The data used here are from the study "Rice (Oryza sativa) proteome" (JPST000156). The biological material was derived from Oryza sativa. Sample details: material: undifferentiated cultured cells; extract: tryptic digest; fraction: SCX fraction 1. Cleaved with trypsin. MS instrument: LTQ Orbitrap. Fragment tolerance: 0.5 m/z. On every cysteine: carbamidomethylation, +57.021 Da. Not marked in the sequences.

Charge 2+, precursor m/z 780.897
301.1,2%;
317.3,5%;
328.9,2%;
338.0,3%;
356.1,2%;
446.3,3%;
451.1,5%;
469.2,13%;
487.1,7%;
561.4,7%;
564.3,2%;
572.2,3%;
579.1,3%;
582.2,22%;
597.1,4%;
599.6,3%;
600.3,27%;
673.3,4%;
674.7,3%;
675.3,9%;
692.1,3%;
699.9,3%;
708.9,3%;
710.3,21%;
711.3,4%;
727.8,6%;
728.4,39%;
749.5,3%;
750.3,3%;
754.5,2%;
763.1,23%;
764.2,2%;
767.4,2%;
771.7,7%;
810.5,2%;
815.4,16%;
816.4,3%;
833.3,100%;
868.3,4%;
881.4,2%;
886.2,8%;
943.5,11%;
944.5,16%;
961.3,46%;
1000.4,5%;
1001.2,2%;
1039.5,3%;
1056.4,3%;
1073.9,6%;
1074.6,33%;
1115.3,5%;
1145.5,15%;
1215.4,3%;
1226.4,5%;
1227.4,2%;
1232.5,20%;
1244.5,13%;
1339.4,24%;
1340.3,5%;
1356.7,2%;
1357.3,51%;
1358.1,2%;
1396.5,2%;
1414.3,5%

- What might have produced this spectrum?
  GSALSALQGTNDEIGK 0.99

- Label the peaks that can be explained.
  301.1 a4, 317.3 y3, 328.9 b4, 446.3 y4, 469.2 b6-H2O, 487.1 b6, 561.4 y5, 572.2 a7, 582.2 b7-H2O, 600.3 b7, 673.3 y13^2+, 675.3 y6, 708.9 y14^2+, 710.3 b8-H2O, 728.4 b8, 767.4 b9-H2O, 815.4 y8-H2O, 833.3 y8, 868.3 b10-H2O, 886.2 b10, 943.5 y9-H2O, 944.5 y9-NH3, 961.3 y9, 1000.4 b11, 1001.2 b11 M+1, 1056.4 y10-H2O, 1074.6 y10, 1115.3 b12, 1145.5 y11, 1226.4 b13-H2O, 1232.5 y12, 1244.5 b13, 1339.4 b14-H2O, 1340.3 b14-H2O M+1, 1357.3 b14, 1396.5 b15-H2O

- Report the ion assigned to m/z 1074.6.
  The peak at m/z 1074.6 is y10: the last 10 residues (LQGTNDEIGK), charge 1+.